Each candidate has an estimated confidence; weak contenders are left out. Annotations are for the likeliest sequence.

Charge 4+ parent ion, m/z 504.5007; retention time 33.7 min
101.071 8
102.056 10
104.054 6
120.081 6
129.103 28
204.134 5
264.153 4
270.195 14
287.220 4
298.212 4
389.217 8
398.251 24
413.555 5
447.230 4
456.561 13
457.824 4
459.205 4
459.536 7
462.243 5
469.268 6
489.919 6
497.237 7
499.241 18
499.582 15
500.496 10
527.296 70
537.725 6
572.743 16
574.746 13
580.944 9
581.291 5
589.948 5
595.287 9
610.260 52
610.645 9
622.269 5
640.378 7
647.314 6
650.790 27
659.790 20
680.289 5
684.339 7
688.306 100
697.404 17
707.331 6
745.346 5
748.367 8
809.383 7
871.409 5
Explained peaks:
mz,ion
101.071,Q immonium
102.056,E immonium
104.054,M immonium
204.134,y2
264.153,b4^2+
270.195,b2
389.217,y5
398.251,b3
527.296,b4
537.725,y10-17^2+
574.746,y11^2+
610.260,y12^2+
640.378,b5
647.314,b18^3+
650.790,y13-18^2+
659.790,y13^2+
684.339,b12^2+
688.306,y14^2+
697.404,b6
748.367,b13^2+
Putative peptide: RLQELGVAGYLEQMGGAKG with a calcium ion in place of two protons (+37.947 Da) (unlocalised) (high)
Protein match: N5-carboxyaminoimidazole ribonucleotide mutase (purE, A0A1M6IVV6)

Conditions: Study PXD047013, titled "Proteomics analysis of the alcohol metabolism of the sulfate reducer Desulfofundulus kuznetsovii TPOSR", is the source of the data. Species of origin: Desulfofundulus sp. TPOSR. Conditions of this sample: strain: TPOSR (DSM 110707); genome: GCF_011393055.1; material: cells; treatment: lactate (20 mM) as electron donor; time: mid-exponential phase. Proteolysis was carried out with trypsin. MS/MS on Orbitrap Exploris 480, fragmentation by HCD.